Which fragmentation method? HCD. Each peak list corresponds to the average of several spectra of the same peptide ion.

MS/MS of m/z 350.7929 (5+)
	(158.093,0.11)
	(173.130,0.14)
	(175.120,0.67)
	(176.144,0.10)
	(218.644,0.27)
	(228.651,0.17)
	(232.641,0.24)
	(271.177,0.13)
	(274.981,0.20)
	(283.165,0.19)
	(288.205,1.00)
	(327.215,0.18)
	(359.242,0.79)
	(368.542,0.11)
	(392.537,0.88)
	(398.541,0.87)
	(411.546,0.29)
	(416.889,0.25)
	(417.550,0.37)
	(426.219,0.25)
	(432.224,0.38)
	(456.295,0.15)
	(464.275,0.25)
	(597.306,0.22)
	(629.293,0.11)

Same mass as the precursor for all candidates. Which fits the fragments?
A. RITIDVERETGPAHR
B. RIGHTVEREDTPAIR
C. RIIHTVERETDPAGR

B; RIGHTVEREDTPAIR.

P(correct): 99%
Fragment assignments: y1 175.120, y2 288.205, y3 359.242, y4 456.295, y4^2 228.651, b3 327.215, b4 464.275, b4^2 232.641, b5^2 283.165, b10^2 597.306, b10^3 398.541, b11^3 432.224, y1-17 158.093, y2-17 271.177